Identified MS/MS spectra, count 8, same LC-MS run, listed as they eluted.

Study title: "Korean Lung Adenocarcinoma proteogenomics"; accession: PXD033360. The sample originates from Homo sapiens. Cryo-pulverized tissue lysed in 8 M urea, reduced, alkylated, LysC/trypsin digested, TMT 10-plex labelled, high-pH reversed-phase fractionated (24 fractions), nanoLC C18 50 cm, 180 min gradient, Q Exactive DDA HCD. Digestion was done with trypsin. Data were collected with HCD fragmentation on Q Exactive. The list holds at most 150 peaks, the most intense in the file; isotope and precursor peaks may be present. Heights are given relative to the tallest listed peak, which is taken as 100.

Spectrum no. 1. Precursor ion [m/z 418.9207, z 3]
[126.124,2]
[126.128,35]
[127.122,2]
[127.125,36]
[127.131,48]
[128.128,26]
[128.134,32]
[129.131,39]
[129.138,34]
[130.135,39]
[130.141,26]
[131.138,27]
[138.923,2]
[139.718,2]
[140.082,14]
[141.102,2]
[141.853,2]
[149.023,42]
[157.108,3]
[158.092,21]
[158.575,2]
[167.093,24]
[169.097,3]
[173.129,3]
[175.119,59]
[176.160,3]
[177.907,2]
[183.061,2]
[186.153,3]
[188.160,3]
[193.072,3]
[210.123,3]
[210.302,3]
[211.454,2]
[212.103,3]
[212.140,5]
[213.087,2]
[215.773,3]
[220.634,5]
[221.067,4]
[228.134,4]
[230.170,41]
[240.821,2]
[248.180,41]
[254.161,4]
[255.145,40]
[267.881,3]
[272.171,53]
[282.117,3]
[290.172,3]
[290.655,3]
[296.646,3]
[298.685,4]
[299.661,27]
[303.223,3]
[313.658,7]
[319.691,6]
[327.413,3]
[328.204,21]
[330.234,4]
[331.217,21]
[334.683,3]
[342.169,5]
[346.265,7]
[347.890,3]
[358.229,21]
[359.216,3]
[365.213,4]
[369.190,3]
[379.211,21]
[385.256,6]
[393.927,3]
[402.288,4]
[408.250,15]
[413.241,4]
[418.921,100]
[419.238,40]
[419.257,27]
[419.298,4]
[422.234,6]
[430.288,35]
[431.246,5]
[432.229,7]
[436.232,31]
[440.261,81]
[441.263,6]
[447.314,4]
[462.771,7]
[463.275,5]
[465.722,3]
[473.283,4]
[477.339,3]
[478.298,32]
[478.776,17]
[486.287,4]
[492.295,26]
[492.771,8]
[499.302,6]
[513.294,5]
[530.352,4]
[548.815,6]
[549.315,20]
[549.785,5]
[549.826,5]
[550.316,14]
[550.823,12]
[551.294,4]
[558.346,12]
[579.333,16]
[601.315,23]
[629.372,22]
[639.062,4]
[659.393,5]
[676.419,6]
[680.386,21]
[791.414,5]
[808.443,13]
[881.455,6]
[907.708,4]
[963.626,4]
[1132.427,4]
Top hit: [TMT6plex]-TVQTRPAPR
Conf.: 0.99
Other candidates: none
Annotated peaks:
126.124  reporter
126.128  reporter
127.122  reporter
127.125  reporter
127.131  reporter
128.128  reporter
128.134  reporter
129.131  reporter
129.138  reporter
130.135  reporter
130.141  reporter
131.138  reporter
141.102  internal PA-CO
157.108  y1-H2O
158.092  y1-NH3
169.097  internal PA
175.119  y1
220.634  y4++
228.134  internal VQ
230.170  cleaved tag
254.161  y2-H2O
255.145  y2-NH3
272.171  y2
290.172  y5-NH3++
298.685  y5++
303.223  a1
331.217  b1
402.288  a2
408.250  b5++
413.241  y7++
418.921  p+++
419.257  p+++ iso1
430.288  b2
440.261  y4
441.263  y4 iso1
462.771  y8++
463.275  y8++ iso1
492.295  b7++
530.352  a3
558.346  b3
579.333  y5-NH3
659.393  b4
680.386  y6-NH3
808.443  y7-NH3

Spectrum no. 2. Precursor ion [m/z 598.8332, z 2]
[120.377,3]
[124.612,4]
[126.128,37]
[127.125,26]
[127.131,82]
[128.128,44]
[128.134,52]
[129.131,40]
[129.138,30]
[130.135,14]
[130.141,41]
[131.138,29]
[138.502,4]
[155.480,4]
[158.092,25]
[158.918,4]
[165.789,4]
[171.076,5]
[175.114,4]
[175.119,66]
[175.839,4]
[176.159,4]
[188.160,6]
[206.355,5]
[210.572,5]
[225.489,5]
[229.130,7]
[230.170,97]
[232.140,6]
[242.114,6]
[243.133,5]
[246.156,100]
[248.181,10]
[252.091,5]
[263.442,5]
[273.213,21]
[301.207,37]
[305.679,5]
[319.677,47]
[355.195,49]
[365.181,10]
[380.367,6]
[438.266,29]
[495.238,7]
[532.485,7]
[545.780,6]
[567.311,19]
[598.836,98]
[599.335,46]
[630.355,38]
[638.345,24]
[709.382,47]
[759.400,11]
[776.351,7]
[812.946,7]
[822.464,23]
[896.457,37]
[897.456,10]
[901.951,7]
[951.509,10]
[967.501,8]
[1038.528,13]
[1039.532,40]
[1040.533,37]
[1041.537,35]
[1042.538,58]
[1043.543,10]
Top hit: [TMT6plex]-AHEAALEAR
Conf.: 0.99
Other candidates: none
Annotated peaks:
126.128  reporter
127.125  reporter
127.131  reporter
128.128  reporter
128.134  reporter
129.131  reporter
129.138  reporter
130.135  reporter
130.141  reporter
131.138  reporter
158.092  y1-NH3
175.119  y1
229.130  y2-NH3
230.170  cleaved tag
243.133  internal LE
246.156  y2
273.213  a1
301.207  b1
319.677  b4++
355.195  b5++
438.266  b2
567.311  b3
598.836  p++
599.335  p++ iso1
630.355  y6
638.345  b4
709.382  b5
759.400  y7
822.464  b6
896.457  y8
897.456  y8 iso1
951.509  b7

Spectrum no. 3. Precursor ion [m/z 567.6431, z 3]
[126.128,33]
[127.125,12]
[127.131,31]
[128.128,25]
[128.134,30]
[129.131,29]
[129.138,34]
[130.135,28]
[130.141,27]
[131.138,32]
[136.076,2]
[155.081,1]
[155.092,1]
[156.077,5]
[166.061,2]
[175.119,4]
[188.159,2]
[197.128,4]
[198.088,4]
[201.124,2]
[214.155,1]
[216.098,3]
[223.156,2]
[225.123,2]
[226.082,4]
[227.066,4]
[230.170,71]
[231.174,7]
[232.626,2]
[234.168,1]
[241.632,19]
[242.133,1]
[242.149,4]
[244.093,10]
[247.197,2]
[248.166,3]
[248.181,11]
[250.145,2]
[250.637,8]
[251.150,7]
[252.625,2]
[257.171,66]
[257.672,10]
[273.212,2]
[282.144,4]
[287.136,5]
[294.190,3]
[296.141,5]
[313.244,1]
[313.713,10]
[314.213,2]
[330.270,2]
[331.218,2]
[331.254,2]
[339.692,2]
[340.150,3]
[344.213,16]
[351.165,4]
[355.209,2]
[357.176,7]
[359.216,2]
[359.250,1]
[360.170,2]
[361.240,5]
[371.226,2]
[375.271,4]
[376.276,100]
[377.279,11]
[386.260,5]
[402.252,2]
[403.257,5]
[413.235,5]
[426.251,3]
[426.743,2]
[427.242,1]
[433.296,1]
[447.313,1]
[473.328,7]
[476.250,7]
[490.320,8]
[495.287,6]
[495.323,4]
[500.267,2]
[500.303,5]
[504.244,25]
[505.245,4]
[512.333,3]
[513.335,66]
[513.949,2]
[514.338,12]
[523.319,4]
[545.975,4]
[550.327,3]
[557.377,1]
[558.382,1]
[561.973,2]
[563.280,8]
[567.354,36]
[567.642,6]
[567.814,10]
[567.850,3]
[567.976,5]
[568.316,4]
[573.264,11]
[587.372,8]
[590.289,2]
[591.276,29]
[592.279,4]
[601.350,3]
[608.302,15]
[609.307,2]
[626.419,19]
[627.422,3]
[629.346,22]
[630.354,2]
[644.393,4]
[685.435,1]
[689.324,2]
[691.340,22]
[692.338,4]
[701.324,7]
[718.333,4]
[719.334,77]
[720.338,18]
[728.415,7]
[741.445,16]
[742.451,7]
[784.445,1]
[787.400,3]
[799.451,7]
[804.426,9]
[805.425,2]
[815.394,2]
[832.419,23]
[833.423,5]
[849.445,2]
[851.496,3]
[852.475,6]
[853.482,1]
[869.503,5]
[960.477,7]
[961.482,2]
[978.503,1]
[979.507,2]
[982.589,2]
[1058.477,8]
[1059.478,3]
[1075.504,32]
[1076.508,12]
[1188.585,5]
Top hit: [TMT6plex]-NC[Carbamidomethyl]SQLQDLHK[TMT6plex]
Conf.: 0.99
Other candidates: none
Annotated peaks:
126.128  reporter
127.125  reporter
127.131  reporter
128.128  reporter
128.134  reporter
129.131  reporter
129.138  reporter
130.135  reporter
130.141  reporter
131.138  reporter
198.088  internal SQ-H2O
214.155  internal QL-CO
216.098  internal SQ
223.156  internal LH-CO
230.170  cleaved tag
231.174  cleaved tag iso1
242.149  internal QL
244.093  internal QD
251.150  internal LH
257.171  y2++
257.672  y2++ iso1
313.713  y3++
314.213  y3++ iso1
344.213  b1
357.176  internal LQD
359.250  y1-NH3
371.226  y4++
376.276  y1
377.279  y1 iso1
426.251  y5-H2O++
426.743  y5-NH3++
427.242  y5-NH3++ iso1
476.250  a2
495.323  y2-H2O
504.244  b2
505.245  b2 iso1
513.335  y2
514.338  y2 iso1
561.973  p-NH3+++
563.280  a3
567.642  p+++
567.976  p+++ iso1
573.264  b3-H2O
591.276  b3
592.279  b3 iso1
626.419  y3
627.422  y3 iso1
691.340  a4
692.338  a4 iso1
701.324  b4-H2O
719.334  b4
720.338  b4 iso1
741.445  y4
742.451  y4 iso1
804.426  a5
805.425  a5 iso1
815.394  b5-NH3
832.419  b5
833.423  b5 iso1
851.496  y5-H2O
852.475  y5-NH3
853.482  y5-NH3 iso1
869.503  y5
960.477  b6
961.482  b6 iso1
982.589  y6
1058.477  b7-NH3
1059.478  b7-NH3 iso1
1075.504  b7
1076.508  b7 iso1
1188.585  b8

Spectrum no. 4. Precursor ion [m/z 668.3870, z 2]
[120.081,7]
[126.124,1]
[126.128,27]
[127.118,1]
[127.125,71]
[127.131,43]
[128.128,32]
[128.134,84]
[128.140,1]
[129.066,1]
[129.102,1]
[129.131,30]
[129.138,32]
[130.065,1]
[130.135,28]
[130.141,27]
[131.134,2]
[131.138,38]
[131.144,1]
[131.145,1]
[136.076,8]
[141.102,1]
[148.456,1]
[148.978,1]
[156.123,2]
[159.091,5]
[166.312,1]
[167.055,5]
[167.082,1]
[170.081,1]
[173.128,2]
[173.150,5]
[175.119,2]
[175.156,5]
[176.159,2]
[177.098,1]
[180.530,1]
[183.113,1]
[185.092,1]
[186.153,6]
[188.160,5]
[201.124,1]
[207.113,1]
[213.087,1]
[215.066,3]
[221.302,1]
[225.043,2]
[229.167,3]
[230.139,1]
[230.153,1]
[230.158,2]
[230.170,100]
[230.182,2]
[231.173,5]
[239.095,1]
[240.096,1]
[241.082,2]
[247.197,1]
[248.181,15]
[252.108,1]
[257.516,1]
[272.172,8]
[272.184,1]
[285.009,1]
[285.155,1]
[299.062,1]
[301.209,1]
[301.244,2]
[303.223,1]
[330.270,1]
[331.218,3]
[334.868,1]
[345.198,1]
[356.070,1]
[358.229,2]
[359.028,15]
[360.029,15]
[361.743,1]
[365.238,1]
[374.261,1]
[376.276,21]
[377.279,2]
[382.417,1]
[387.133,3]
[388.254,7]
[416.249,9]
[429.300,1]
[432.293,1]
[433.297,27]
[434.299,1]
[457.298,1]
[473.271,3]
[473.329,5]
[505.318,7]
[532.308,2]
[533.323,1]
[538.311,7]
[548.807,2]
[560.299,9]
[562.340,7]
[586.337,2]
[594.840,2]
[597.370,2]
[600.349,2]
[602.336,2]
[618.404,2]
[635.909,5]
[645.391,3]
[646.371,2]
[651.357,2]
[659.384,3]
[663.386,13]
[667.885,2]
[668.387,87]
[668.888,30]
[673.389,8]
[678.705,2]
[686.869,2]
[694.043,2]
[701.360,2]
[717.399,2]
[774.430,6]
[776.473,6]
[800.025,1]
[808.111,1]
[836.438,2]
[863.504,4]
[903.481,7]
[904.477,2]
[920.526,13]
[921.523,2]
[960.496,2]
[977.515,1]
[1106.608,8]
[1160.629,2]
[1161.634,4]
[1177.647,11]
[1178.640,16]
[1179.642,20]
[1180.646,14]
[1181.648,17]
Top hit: [TMT6plex]-WGSLTEGK[TMT6plex]
Conf.: 0.99
Other candidates: none
Annotated peaks:
126.124  reporter
126.128  reporter
127.125  reporter
127.131  reporter
128.128  reporter
128.134  reporter
128.140  reporter
129.131  reporter
129.138  reporter
130.135  reporter
130.141  reporter
131.134  reporter
131.138  reporter
131.144  reporter
131.145  reporter
159.091  immonium W
230.170  cleaved tag
231.173  cleaved tag iso1
376.276  y1
377.279  y1 iso1
388.254  a1
416.249  b1
433.297  y2
434.299  y2 iso1
473.271  b2
532.308  a3
560.299  b3
562.340  y3
645.391  a4
659.384  p-H2O++
663.386  y4
668.387  p++
668.888  p++ iso1
673.389  b4
774.430  b5
776.473  y5
863.504  y6
903.481  b6
904.477  b6 iso1
920.526  y7
921.523  y7 iso1
960.496  b7

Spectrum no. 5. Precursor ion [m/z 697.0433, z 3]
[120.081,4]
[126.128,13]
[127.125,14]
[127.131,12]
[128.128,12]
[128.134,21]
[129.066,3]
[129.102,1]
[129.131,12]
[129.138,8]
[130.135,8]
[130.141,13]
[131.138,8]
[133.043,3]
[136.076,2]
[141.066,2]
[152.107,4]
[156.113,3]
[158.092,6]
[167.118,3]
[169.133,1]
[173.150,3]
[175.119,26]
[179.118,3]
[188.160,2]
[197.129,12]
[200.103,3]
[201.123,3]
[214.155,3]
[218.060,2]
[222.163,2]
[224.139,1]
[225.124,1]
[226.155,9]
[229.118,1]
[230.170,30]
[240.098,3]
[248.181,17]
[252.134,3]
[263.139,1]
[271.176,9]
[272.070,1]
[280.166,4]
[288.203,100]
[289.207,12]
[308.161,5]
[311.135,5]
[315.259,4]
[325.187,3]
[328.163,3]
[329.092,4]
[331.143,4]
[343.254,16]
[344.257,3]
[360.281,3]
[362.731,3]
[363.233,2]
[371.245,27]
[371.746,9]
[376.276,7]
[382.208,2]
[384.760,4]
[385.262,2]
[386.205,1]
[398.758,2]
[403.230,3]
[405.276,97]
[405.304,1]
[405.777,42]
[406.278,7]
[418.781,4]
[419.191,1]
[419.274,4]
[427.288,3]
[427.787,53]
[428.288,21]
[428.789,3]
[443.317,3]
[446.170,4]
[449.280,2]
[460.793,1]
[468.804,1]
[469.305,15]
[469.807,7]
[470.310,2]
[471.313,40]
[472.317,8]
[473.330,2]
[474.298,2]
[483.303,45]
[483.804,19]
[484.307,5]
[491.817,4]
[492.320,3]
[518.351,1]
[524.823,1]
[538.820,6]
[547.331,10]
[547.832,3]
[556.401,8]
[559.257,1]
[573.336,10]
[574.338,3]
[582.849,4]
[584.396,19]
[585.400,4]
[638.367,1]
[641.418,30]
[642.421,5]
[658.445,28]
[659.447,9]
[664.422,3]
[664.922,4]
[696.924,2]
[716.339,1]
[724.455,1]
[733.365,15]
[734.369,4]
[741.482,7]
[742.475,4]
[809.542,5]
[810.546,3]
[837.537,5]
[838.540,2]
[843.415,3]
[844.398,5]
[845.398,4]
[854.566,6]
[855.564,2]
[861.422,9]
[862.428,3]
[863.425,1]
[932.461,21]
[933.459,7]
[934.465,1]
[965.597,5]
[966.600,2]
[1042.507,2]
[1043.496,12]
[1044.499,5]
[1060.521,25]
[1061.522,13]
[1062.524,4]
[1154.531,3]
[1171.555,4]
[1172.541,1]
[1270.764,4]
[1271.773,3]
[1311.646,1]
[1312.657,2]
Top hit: [TMT6plex]-LQLGM[Oxidation]LQQAQC[Carbamidomethyl]GLDLR
Conf.: 0.99
Other candidates: none
Annotated peaks:
126.128  reporter
127.125  reporter
127.131  reporter
128.128  reporter
128.134  reporter
129.131  reporter
129.138  reporter
130.135  reporter
130.141  reporter
131.138  reporter
133.043  immonium C(cam)
158.092  y1-NH3
175.119  y1
200.103  internal QA
201.123  internal LD-CO
218.060  internal C[Carbamidomethyl]G
229.118  internal LD
230.170  cleaved tag
271.176  y2-NH3
288.203  y2
289.207  y2 iso1
315.259  a1
328.163  internal QQA
331.143  internal C[Carbamidomethyl]GL
343.254  b1
344.257  b1 iso1
386.205  y3-NH3
403.230  y3
443.317  a2
446.170  internal C[Carbamidomethyl]GLD
471.313  b2
472.317  b2 iso1
556.401  a3
573.336  y5
574.338  y5 iso1
584.396  b3
585.400  b3 iso1
641.418  b4
642.421  b4 iso1
716.339  y6-NH3
724.455  b5-CH4SO
733.365  y6
734.369  y6 iso1
837.537  b6-CH4SO
838.540  b6-CH4SO iso1
843.415  y7-H2O
844.398  y7-NH3
845.398  y7-NH3 iso1
861.422  y7
862.428  y7 iso1
863.425  y7 iso2
932.461  y8
933.459  y8 iso1
934.465  y8 iso2
965.597  b7-CH4SO
966.600  b7-CH4SO iso1
1042.507  y9-H2O
1043.496  y9-NH3
1044.499  y9-NH3 iso1
1060.521  y9
1061.522  y9 iso1
1062.524  y9 iso2
1171.555  y10-NH3

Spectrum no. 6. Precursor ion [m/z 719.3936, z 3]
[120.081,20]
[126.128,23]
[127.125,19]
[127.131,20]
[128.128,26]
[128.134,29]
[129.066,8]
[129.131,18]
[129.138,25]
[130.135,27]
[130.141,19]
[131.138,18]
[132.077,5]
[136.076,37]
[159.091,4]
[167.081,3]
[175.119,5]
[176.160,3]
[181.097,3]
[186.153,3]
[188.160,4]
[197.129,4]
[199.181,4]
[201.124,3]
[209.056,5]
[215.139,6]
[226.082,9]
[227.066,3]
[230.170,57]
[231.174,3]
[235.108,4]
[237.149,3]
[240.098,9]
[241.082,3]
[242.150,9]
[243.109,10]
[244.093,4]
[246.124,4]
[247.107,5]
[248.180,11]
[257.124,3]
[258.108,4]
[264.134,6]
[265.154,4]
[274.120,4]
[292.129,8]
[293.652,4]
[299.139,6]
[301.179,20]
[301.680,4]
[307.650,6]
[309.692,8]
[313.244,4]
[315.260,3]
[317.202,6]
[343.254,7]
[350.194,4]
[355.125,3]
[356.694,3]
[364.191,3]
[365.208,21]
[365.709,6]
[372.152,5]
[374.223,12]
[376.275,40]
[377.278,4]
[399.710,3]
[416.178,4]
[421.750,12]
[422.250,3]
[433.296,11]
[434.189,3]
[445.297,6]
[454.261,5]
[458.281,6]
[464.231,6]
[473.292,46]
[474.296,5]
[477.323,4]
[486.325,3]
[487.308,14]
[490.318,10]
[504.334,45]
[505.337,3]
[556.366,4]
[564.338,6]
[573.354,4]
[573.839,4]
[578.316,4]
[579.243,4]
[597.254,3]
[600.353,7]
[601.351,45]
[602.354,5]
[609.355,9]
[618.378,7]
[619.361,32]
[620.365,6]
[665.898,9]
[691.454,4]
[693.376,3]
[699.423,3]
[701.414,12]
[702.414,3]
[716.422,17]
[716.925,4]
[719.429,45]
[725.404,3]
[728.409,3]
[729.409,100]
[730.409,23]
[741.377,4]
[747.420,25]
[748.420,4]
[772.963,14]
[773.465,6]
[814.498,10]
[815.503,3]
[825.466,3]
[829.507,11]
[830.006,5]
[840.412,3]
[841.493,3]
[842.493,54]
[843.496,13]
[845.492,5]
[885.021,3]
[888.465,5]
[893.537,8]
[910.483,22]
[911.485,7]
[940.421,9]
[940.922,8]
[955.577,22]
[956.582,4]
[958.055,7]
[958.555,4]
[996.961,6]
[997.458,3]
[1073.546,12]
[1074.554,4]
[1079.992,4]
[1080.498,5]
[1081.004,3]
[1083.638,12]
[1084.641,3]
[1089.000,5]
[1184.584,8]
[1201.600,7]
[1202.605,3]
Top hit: [TMT6plex]-SGVQQLIQYYQDQK[TMT6plex]
Conf.: 0.99
Other candidates: none
Annotated peaks:
126.128  reporter
127.125  reporter
127.131  reporter
128.128  reporter
128.134  reporter
129.131  reporter
129.138  reporter
130.135  reporter
130.141  reporter
131.138  reporter
136.076  immonium Y
230.170  cleaved tag
231.174  cleaved tag iso1
242.150  internal QL
244.093  internal QD
257.124  internal QQ
264.134  internal QY-CO
292.129  internal QY
301.179  y3-H2O++
301.680  y3-H2O++ iso1
317.202  b1
365.208  y4-H2O++
365.709  y4-H2O++ iso1
372.152  internal QDQ
374.223  b2
376.275  y1
377.278  y1 iso1
445.297  a3
473.292  b3
474.296  b3 iso1
486.325  y2-H2O
487.308  y2-NH3
504.334  y2
505.337  y2 iso1
573.354  a4
601.351  b4
602.354  b4 iso1
619.361  y3
620.365  y3 iso1
701.414  a5
702.414  a5 iso1
729.409  b5
730.409  b5 iso1
747.420  y4
748.420  y4 iso1
814.498  a6
815.503  a6 iso1
825.466  b6-NH3
842.493  b6
843.496  b6 iso1
910.483  y5
911.485  y5 iso1
955.577  b7
956.582  b7 iso1
1073.546  y6
1074.554  y6 iso1
1083.638  b8
1084.641  b8 iso1
1184.584  y7-NH3
1201.600  y7
1202.605  y7 iso1

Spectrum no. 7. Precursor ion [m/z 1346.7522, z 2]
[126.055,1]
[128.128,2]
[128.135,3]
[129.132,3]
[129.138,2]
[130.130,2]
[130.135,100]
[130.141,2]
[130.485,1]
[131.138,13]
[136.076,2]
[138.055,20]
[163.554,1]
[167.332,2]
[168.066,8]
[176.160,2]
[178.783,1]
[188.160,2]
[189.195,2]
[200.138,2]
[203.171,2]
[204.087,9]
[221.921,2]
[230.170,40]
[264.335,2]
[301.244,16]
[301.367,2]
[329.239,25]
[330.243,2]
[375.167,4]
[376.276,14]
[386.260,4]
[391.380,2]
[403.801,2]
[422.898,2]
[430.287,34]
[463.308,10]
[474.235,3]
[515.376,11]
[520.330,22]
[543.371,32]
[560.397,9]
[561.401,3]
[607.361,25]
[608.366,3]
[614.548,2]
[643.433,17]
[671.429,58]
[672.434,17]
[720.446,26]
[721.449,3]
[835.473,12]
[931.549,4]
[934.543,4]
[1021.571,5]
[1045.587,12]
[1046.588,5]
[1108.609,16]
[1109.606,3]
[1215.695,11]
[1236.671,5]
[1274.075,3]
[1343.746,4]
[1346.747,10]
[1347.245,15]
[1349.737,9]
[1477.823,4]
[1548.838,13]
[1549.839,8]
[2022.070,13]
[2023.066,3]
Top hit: [TMT6plex]-VTLQPYNVAQLQSSVDLSGSK[TMT6plex]
Conf.: 0.99
Other candidates: none
Annotated peaks:
128.128  reporter
128.135  reporter
129.132  reporter
129.138  reporter
130.130  reporter
130.135  reporter
130.141  reporter
131.138  reporter
136.076  immonium Y
230.170  cleaved tag
301.244  a1
329.239  b1
330.243  b1 iso1
375.167  internal PYN
376.276  y1
430.287  b2
463.308  y2
474.235  internal PYNV
515.376  a3
520.330  y3
543.371  b3
607.361  y4
608.366  y4 iso1
643.433  a4
671.429  b4
672.434  b4 iso1
720.446  y5
721.449  y5 iso1
835.473  y6
931.549  b6
934.543  y7
1021.571  y8
1045.587  b7
1046.588  b7 iso1
1108.609  y9
1109.606  y9 iso1
1215.695  b9
1236.671  y10
1343.746  b10
1346.747  p++
1347.245  p++ iso1
1349.737  y11
1548.838  y13
1549.839  y13 iso1
2022.070  y17
2023.066  y17 iso1

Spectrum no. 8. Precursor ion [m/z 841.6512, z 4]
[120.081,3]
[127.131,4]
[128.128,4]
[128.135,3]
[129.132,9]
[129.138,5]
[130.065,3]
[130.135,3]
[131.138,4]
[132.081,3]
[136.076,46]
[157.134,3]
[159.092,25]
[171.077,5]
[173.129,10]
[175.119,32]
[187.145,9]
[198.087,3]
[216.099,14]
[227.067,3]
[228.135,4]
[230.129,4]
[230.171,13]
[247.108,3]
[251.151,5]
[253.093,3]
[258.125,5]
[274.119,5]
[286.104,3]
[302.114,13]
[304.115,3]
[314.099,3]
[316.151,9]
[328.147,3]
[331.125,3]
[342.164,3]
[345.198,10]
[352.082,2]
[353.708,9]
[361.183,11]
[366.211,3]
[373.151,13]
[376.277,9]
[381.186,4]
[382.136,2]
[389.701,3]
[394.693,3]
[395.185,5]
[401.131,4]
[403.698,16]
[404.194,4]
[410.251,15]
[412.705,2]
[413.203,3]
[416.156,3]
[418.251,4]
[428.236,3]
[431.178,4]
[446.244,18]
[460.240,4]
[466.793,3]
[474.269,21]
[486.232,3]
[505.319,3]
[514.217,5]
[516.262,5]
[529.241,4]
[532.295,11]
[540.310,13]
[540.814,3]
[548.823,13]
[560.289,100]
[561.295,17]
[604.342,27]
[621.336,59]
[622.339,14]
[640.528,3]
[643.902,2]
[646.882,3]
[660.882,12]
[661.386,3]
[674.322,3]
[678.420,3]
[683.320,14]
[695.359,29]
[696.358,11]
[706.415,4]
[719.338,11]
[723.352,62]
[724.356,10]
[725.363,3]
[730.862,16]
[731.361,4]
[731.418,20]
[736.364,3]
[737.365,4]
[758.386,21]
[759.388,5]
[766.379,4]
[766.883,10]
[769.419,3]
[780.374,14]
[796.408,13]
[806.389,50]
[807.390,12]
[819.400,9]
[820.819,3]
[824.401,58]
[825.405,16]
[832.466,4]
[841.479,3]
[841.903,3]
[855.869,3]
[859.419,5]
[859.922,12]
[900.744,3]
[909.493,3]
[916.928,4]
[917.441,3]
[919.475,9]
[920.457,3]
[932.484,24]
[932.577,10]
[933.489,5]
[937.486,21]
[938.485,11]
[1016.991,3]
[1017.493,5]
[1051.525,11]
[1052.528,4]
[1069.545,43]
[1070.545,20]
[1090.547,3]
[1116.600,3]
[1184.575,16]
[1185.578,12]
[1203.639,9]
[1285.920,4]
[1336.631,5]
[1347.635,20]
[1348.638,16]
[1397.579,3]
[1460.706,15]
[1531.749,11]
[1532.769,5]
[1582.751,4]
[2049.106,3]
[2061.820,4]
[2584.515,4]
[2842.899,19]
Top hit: [TMT6plex]-DTNYTLNTDSLDWALYDHLM[Oxidation]DFLADR
Conf.: 0.99
Other candidates: none
Annotated peaks:
120.081  immonium F
127.131  reporter
128.128  reporter
128.135  reporter
129.132  reporter
129.138  reporter
130.135  reporter
131.138  reporter
136.076  immonium Y
159.092  immonium W
175.119  y1
198.087  internal TN-H2O
216.099  internal TN
228.135  internal LN
230.129  internal WA-CO
230.171  cleaved tag
251.151  internal HL
253.093  internal DH
258.125  internal WA
274.119  internal DW-CO
286.104  internal TDS-H2O
302.114  internal DW
304.115  internal TDS
316.151  internal DSL
331.125  internal NTD
345.198  b1
361.183  y3
373.151  internal DWA
416.156  internal YDH
418.251  a2
428.236  b2-H2O
431.178  internal DSLD
446.244  b2
474.269  y4
486.232  internal LDWA
529.241  internal LYDH
532.295  a3
560.289  b3
561.295  b3 iso1
621.336  y5
622.339  y5 iso1
695.359  a4
696.358  a4 iso1
719.338  y6-NH3
723.352  b4
724.356  b4 iso1
725.363  b4 iso2
736.364  y6
796.408  a5
806.389  b5-H2O
807.390  b5-H2O iso1
819.400  y7-CH4SO
824.401  b5
825.405  b5 iso1
909.493  a6
919.475  b6-H2O
920.457  b6-NH3
932.484  y8-CH4SO
933.489  y8-CH4SO iso1
937.486  b6
938.485  b6 iso1
1051.525  b7
1052.528  b7 iso1
1069.545  y9-CH4SO
1070.545  y9-CH4SO iso1
1184.575  y10-CH4SO
1185.578  y10-CH4SO iso1
1336.631  b10-H2O
1347.635  y11-CH4SO
1348.638  y11-CH4SO iso1
1531.749  y13-CH4SO
1582.751  b12